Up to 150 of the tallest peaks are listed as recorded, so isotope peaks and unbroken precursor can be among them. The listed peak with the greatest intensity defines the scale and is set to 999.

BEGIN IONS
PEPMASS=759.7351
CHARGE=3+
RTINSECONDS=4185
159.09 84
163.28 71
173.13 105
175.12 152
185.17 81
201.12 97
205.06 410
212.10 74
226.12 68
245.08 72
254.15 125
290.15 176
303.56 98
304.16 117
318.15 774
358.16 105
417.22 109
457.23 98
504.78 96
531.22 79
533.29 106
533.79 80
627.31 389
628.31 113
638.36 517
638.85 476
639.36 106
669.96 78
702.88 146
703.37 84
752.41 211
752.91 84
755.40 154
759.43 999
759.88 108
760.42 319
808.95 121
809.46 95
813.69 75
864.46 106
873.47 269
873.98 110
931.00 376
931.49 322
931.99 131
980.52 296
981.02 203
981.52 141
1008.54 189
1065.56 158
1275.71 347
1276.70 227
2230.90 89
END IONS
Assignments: 175.12 -> y1; 304.16 -> y2; 627.31 -> y5; 755.40 -> y6; 1008.54 -> y9; 504.78 -> y9 2+; 1065.56 -> y10; 533.29 -> y10 2+; 1275.71 -> y12; 638.36 -> y12 2+; 702.88 -> y13 2+; 752.41 -> y14 2+; 808.95 -> y15 2+; 873.47 -> y16 2+; 931.00 -> y17 2+; 980.52 -> y18 2+; 205.06 -> b2; 318.15 -> b3; 417.22 -> b4; 864.46 -> y16-H2O 2+; 254.15 -> b3-CH4SO; 290.15 -> a3; 212.10 -> int. GPG; 245.08 -> int. DQ[Deamidated]; 358.16 -> int. DQ[Deamidated]L; 628.31 -> y5 13C; 703.37 -> y13 2+ 13C; 752.91 -> y14 2+ 13C; 809.46 -> y15 2+ 13C; 873.98 -> y16 2+ 13C; 931.49 -> y17 2+ 13C; 931.99 -> y17 2+ 13C2; 981.02 -> y18 2+ 13C; 981.52 -> y18 2+ 13C2; 1276.70 -> y12 13C
Call: M[Oxidation]GLVDQ[Deamidated]LVEPLGPGVKPPEER
Chance of being right: 0.98
Modified residues: oxidation on M1 and deamidation on Q6; Molecular formula: C100H165N25O33S; Mass error: +4.9 ppm; Intensity explained: 70%; Order not shown by the fragments: M1-G2, P10-L11, P13-V15, P17-E19

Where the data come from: The sample was prepared from Bos taurus. Sample details: strain: German Holstein; material: kidney cortex and medulla; medium: total mixed ration, 15% crude protein. Peptides were generated by digestion with trypsin. The mass spectrometer used for acquisition was Q Exactive HF.